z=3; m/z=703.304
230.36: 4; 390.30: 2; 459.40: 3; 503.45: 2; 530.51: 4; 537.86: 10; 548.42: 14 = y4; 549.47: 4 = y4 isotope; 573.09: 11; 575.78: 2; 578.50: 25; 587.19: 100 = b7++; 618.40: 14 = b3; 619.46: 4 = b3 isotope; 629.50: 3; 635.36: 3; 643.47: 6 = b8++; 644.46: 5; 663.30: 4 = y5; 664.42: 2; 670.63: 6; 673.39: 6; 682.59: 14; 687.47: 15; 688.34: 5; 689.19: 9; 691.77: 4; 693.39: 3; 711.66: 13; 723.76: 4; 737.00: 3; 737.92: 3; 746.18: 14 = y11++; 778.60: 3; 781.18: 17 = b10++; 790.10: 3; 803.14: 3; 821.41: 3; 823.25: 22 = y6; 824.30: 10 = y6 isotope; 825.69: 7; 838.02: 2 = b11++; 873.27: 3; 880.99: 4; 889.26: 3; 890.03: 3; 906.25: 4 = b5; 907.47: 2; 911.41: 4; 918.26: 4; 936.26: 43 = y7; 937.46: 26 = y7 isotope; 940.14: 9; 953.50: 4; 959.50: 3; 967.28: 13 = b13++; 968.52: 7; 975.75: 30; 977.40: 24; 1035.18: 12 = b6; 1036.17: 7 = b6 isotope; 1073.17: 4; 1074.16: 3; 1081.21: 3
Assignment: (+229.16)-C(+57.02)LDC(+57.02)QEHLC(+57.02)DNC(+57.02)VR, 99%
Modified residues: a TMT 6/10/11-plex tag on the N-terminus, carbamidomethylation on C1, carbamidomethylation on C4, carbamidomethylation on C9 and carbamidomethylation on C12
Monoisotopic mass: 2106.8906 Da
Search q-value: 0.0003
Species: Homo sapiens
Stretches of unproven order: C1-D3, C4-Q5, C12-V13

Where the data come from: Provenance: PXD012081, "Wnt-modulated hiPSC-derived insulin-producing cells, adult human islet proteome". Species sampled: Homo sapiens. The sample: run type: fraction series; material: hiPSC-derived pancreatic endocrine cells and adult pancreatic islets (mixed in TMT pool); extract: basic pH reversed-phase peptide fraction. The digest was prepared with trypsin. MS/MS on Orbitrap Fusion, fragmentation by CID. The fragment scans are low resolution (about ±0.5 m/z).